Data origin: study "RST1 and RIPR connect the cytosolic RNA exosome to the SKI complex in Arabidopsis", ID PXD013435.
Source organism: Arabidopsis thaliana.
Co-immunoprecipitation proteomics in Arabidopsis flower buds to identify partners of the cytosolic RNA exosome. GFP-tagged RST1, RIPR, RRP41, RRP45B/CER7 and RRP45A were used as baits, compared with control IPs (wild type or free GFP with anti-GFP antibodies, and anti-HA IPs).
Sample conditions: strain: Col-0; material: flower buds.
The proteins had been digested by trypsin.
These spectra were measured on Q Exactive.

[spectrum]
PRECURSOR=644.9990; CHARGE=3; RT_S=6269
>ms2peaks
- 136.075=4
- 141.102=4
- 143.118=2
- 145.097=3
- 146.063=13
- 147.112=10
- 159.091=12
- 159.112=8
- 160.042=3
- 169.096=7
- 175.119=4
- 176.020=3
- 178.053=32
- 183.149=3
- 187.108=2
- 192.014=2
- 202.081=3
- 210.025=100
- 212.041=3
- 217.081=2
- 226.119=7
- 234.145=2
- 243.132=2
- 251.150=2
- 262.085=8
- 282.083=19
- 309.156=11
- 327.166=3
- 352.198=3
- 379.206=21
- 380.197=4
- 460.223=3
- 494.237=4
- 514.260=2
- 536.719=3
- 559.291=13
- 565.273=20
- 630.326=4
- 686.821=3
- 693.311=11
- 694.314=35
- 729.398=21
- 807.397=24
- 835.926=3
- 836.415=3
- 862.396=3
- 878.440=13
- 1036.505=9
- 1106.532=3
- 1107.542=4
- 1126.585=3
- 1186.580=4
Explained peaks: 175.12: y1 +R, 379.21: y3 +FG, 494.24: y4 +D, 565.27: y5 +A, 694.31: y6 +E, 807.40: y7 +L, 878.44: y8 +A, 1036.51: y10 +GT, 1107.54: y11 +A, 630.33: b6, 729.40: b7 +V, 1126.59: b12, 1186.58: y12-H2O, 141.10: b3-H2O²⁺, 143.12: a2, 226.12: int(PAG), 327.17: int(PAGT), 460.22: int(KEAM)
Suggested sequence: AVKEAMVPAGTALEADFGR
Confidence: 0.99
Lower-ranked matches: nothing close
Chemical formula: C84H137N23O27S
Calculated monoisotopic mass: 1931.9775 Da
Mass error: -1.2 ppm
Explained intensity: 38%
Protein match: Transmembrane protein (DL4130C, F4JLQ2)
Location: 149-167
Taxon: Arabidopsis thaliana
Neutral mass: 1931.975 Da